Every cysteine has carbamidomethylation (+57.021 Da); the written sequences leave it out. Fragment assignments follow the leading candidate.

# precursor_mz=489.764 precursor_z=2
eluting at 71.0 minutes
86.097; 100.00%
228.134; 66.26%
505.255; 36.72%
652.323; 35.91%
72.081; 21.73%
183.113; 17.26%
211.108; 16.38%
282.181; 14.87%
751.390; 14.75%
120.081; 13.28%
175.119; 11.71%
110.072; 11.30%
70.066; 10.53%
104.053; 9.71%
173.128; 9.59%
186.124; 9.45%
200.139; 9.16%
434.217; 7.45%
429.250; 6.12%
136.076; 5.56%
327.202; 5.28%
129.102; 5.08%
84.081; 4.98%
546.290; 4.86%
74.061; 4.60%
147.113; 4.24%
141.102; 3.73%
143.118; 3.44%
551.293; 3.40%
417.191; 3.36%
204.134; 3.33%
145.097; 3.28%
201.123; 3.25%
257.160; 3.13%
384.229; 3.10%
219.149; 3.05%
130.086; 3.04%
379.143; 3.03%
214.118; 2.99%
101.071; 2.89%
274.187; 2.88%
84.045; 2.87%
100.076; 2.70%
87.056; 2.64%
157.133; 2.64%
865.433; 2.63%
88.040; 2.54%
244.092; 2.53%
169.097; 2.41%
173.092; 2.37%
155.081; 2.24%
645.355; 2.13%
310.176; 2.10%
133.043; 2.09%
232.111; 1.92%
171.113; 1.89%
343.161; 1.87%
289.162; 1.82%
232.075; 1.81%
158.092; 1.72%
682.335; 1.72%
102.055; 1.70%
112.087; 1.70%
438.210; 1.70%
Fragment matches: y1 175.119 | y2 274.187 | y3 434.217 | y4 505.255 | y5 652.323 | y6 751.390 | y7 865.433 | b2 228.134 | b3 327.202 | y1-NH3 158.092 | y2-NH3 257.160 | y3-NH3 417.191 | b2-NH3 211.108 | b3-NH3 310.176 | a2 200.139 | int. NV-CO 186.124 | int. NV 214.118 | int. AC 232.075 | int. FAC 379.143 | imm. V 72.081 | imm. L/I 86.097 | imm. N 87.056 | imm. R-NH3 112.087 | imm. F 120.081 | imm. C(cam) 133.043
Shortlist:
* LNVFACVR: 0.99
Modifications: only the fixed ones
Explained intensity: 68%
Bond coverage: 7 of 7
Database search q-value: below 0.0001
Order not shown by the fragments: none

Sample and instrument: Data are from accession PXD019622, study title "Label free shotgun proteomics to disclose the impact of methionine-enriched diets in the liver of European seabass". The sample derives from Dicentrarchus labrax. Conditions of this sample: material: liver; time: 85 days of feeding. Enzymatic digestion was performed using trypsin. The instrument was Q Exactive.